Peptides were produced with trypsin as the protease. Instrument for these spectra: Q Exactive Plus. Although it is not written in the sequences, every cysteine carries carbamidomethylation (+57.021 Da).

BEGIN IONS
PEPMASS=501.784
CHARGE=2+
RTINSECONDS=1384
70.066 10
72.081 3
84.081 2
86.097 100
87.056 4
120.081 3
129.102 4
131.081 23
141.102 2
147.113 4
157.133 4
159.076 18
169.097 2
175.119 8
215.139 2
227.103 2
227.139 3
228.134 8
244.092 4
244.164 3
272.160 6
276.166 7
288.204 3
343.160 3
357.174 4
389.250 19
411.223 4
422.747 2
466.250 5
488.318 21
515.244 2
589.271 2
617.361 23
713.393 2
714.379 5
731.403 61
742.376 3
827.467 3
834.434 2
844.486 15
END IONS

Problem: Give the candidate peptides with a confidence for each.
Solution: SAQVEVKNK
Reliability: very strong, 99%

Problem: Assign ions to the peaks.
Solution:
131.081 → a2
617.361 → y5
488.318 → y4
389.250 → y3
159.076 → b2
844.486 → y7
129.102 → y1-18
147.113 → y1
357.174 → int. QVE
87.056 → imm N
827.467 → y7-17
72.081 → imm V
84.081 → imm K-17
422.747 → y7^2
515.244 → b5

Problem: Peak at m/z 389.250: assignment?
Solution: Assignment for m/z 389.250: y3, i.e. the last 3 residues (KNK), charge 1+.

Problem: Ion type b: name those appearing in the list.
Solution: b2 and b5.

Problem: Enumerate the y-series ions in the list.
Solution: y1, y3, y4, y5 and y7.